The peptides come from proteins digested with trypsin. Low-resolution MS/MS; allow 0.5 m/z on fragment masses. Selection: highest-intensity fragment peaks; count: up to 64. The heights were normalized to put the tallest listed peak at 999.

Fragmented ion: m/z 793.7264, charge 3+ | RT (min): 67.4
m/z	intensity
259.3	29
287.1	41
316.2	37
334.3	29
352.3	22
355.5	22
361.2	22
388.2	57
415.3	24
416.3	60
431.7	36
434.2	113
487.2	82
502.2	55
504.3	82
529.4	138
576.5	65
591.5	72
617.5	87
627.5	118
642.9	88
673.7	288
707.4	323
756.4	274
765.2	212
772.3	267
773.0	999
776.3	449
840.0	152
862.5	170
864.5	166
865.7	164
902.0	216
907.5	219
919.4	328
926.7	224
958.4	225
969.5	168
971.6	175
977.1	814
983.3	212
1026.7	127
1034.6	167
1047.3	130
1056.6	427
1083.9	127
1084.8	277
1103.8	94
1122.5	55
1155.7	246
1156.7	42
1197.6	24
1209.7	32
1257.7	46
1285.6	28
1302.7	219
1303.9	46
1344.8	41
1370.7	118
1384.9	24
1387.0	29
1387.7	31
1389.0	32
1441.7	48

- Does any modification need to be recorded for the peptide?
  Yes, as follows: oxidation on M11.

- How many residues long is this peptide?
  Number of residues: 21.

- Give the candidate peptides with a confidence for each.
  LVDSKNFDDYM[Oxidation]KSLGVGFATR (confidence 0.99)

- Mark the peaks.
  415.3 b4; 673.7 y12 2+; 707.4 y7; 756.4 y20 3+; 907.5 y9; 919.4 b8; 983.3 y17 2+; 1026.7 y18 2+; 1034.6 b9; 1083.9 y19 2+; 1197.6 b10; 1344.8 b11

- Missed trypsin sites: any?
  Yes: after K5 and K12 (2 in all).

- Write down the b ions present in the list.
  b4, b8, b9, b10 and b11.

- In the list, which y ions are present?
  y7, y9, y12, y17, y18, y19 and y20.